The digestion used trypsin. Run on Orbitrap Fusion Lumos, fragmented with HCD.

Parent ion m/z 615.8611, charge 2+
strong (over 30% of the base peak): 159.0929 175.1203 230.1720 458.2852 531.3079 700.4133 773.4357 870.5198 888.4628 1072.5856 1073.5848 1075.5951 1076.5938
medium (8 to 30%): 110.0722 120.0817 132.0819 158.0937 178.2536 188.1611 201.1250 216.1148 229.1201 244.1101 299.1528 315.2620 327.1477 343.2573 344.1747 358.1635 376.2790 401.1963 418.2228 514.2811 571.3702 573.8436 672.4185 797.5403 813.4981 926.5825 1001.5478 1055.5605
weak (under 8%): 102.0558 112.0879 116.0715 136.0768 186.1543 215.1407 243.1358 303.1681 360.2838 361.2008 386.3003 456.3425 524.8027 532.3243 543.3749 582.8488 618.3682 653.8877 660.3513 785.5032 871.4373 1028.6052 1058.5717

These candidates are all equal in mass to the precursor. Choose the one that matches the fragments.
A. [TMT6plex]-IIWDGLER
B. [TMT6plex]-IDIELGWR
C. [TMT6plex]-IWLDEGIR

Answer B: [TMT6plex]-IDIELGWR. Matched b and y ions: 4 for A, 13 for B and 3 for C.

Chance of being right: 99%
Ions assigned: 230.1720 (tag ion) | 458.2852 (b2) | 700.4133 (b4) | 773.4357 (y6) | 159.0929 (Imm-W) | 175.1203 (y1) | 870.5198 (b6) | 531.3079 (y4) | 888.4628 (y7) | 571.3702 (b3) | 244.1101 (internal GW) | 672.4185 (a4) | 813.4981 (b5) | 315.2620 (a1) | 158.0937 (y1-NH3) | 343.2573 (b1) | 344.1747 (y2-NH3) | 401.1963 (y3-NH3) | 216.1148 (internal GW-CO) | 201.1250 (internal DI-CO) | 229.1201 (internal DI) | 514.2811 (y4-NH3) | 418.2228 (y3) | 358.1635 (internal DIE) | 660.3513 (y5) | 243.1358 (internal IE) | 871.4373 (y7-NH3) | 543.3749 (a3) | 112.0879 (Imm-R-NH3) | 102.0558 (Imm-E) | 215.1407 (internal IE-CO) | 785.5032 (a5) | 361.2008 (y2)